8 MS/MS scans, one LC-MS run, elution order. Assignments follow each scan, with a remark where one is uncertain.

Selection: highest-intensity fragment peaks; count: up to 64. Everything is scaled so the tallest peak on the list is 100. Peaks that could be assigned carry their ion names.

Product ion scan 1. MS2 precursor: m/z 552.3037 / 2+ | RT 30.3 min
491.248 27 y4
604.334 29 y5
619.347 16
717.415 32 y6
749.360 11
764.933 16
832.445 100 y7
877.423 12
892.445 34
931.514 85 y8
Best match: TAVDLINETK
Match probability: 99%

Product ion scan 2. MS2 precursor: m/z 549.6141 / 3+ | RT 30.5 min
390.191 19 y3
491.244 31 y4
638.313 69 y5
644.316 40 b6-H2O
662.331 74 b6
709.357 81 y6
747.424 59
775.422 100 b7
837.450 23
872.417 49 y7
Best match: YRPSGTIYAFTNEK
Match probability: 90%

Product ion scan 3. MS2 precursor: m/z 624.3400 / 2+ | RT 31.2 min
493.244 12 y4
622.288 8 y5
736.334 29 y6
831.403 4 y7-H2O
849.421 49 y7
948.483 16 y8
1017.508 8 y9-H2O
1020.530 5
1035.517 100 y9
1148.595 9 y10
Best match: VLSVLNEATC[+71.0371]K
Match probability: 70%

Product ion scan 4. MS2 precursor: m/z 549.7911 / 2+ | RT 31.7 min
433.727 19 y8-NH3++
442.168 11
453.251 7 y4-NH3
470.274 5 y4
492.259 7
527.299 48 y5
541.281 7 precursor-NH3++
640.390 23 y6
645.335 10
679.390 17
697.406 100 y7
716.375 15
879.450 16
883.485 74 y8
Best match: TNWGIGH[+15.9949]GIK
Match probability: 65%

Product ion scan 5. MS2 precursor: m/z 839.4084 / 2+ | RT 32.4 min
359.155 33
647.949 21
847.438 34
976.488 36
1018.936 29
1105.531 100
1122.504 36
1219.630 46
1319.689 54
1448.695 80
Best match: not identified

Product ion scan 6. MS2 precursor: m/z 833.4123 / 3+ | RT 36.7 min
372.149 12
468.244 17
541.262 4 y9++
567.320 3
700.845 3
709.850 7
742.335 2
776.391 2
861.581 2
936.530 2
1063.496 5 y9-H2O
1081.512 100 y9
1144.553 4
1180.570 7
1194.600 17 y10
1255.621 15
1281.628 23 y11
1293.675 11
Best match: MGVINVQGSPSFSIHSSESNLRK plus an aluminium ion in place of three protons (+23.958 Da), site not determined
Match probability: 30%

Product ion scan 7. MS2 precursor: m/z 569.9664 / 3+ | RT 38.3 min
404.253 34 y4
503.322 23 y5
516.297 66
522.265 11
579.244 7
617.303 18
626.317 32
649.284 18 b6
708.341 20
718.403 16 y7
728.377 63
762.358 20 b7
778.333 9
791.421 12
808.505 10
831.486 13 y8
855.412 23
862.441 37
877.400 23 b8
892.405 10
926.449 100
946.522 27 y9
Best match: VAEIPDIDLSQVGVTK + an aluminium ion in place of three protons (+23.958 Da) (site open)
Match probability: 40%

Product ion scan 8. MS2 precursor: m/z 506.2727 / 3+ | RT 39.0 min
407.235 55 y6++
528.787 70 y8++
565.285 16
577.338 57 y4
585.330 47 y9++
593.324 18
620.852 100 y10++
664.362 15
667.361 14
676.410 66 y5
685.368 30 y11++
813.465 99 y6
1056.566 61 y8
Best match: FEALGWHVIW[+31.9898]VK
Match probability: 85%

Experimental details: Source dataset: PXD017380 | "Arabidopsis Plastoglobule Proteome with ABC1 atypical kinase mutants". Derived from Arabidopsis thaliana. Experimental condition: strain: Col-0; time: 2.5 weeks growth; medium: soil, 16 hour photoperiod. Protein digestion was performed with trypsin. Mass spectrometer used: Q Exactive.